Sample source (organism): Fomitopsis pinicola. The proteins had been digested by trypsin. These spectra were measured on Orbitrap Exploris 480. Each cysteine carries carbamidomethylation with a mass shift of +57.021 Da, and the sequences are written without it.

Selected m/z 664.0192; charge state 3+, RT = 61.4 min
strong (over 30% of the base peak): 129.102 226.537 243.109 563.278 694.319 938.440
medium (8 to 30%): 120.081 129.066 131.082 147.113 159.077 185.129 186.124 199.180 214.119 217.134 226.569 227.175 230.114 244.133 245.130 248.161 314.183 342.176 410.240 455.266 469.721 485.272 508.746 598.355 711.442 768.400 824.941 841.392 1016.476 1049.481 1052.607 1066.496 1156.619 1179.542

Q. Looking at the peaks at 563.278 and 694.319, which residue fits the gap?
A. For a gap of 131.041, the match is methionine (M), with residue mass 131.040.

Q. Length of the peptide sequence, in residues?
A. It contains 19 residues.

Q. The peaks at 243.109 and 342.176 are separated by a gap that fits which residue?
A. Gap: 99.067 | Match: valine (V) | Residue mass: 99.068

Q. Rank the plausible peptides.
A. {"GANVLLLDKQPFMGGNSTK": 0.99}

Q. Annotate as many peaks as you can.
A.
938.440  y9
243.109  b3
129.102  y1-H2O
563.278  y6
694.319  y7
314.183  a4
342.176  b4
186.124  internal NV-CO
129.066  b2
841.392  y8
227.175  internal LL
1049.481  y10-NH3
485.272  internal LDKQ
455.266  b5
199.180  internal LL-CO
824.941  y15²⁺
217.134  internal PF-CO
1066.496  y10
120.081  immonium F
214.119  internal NV
469.721  y9²⁺
1052.607  b10
245.130  internal PF
248.161  y2
768.400  y14²⁺
147.113  y1